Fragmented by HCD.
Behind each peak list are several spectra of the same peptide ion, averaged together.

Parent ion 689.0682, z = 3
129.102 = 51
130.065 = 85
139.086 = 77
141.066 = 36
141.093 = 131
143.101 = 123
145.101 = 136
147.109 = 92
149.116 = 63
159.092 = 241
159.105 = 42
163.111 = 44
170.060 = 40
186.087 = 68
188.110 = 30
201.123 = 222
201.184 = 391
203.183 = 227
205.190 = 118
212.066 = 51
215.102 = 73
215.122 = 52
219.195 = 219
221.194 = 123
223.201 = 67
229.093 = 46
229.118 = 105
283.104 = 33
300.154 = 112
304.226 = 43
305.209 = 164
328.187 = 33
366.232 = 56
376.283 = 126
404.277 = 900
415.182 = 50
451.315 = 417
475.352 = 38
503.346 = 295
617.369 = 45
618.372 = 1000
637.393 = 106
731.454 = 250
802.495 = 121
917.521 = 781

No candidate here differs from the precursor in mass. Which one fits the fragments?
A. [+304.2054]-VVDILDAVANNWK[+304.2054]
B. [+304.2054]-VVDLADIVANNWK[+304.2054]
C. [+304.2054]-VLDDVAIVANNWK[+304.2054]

B
Counting the matched b and y ions gives 6 for A, 8 for B and 4 for C.

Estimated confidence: high, 99%
Peaks accounted for:
| m/z | ion |
|---|---|
| 451.32 | y_1 |
| 637.39 | y_2 |
| 404.28 | b_1 |
| 503.35 | b_2 |
| 618.37 | b_3 |
| 731.45 | b_4 |
| 802.50 | b_5 |
| 917.52 | b_6 |
| 376.28 | a_1 |
| 475.35 | a_2 |
| 186.09 | internal AN |
| 201.12 | internal DL-CO |
| 215.10 | internal VD |
| 229.09 | internal NN |
| 229.12 | internal DL |
| 300.15 | internal DLA |
| 328.19 | internal VDL |
| 415.18 | internal DLAD |
| 159.09 | imm(W) |
| 305.21 | whole tag |